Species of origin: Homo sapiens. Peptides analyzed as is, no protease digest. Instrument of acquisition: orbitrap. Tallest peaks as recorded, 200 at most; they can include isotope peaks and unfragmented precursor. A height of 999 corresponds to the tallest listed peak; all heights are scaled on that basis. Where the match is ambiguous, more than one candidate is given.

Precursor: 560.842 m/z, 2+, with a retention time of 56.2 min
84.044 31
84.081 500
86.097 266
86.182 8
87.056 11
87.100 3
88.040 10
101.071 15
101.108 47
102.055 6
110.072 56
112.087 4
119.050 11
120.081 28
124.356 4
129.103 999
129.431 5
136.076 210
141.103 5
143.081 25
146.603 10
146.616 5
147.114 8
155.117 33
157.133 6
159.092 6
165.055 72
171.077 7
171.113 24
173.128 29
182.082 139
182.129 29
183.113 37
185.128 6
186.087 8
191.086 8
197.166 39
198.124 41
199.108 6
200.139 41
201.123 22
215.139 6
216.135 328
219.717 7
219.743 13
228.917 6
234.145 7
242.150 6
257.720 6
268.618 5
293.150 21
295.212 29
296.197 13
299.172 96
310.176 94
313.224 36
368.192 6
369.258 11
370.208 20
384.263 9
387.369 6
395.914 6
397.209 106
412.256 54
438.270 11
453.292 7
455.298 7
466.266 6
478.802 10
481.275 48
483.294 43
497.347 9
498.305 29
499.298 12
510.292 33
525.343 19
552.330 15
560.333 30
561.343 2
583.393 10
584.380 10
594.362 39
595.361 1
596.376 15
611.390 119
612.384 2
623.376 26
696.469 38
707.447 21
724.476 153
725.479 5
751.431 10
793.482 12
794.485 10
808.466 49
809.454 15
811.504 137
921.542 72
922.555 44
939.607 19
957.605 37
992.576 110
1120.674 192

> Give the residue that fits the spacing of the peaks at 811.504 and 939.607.
The difference is 128.103, which corresponds to lysine (K), residue mass 128.095.

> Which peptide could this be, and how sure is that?
1) KALGQLISKY, probability 0.99

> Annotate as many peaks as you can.
- imm Q-17, 84.044
- imm K-17, 84.081
- imm L/I, 86.097
- imm L/I 13C, 87.100
- imm Q, 101.071
- a1, 101.108
- imm Y, 136.076
- internal-AL-28, 157.133
- internal-LG, 171.113
- internal-IS-28, 173.128
- y1, 182.082
- b2-18, 182.129
- b2-17, 183.113
- internal-AL, 185.128
- internal-GQ, 186.087
- internal-SK-18, 198.124
- b2, 200.139
- internal-IS, 201.123
- internal-SK, 216.135
- internal-QL, 242.150
- y2-17, 293.150
- b3-18, 295.212
- b3-17, 296.197
- internal-LGQ, 299.172
- y2, 310.176
- b3, 313.224
- internal-ALGQ, 370.208
- y3, 397.209
- internal-LGQL, 412.256
- b5-17, 481.275
- b5, 498.305
- y4, 510.292
- prec-17(2+), 552.330
- a6, 583.393
- b6-17, 594.362
- b6-17 13C, 595.361
- b6, 611.390
- y5, 623.376
- b7-17, 707.447
- b7, 724.476
- b7 13C, 725.479
- y6, 751.431
- y7, 808.466
- b8, 811.504
- y8, 921.542
- b9, 939.607
- y9, 992.576
- prec, 1120.674

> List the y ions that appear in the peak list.
y1, y2, y3, y4, y5, y6, y7, y8 and y9.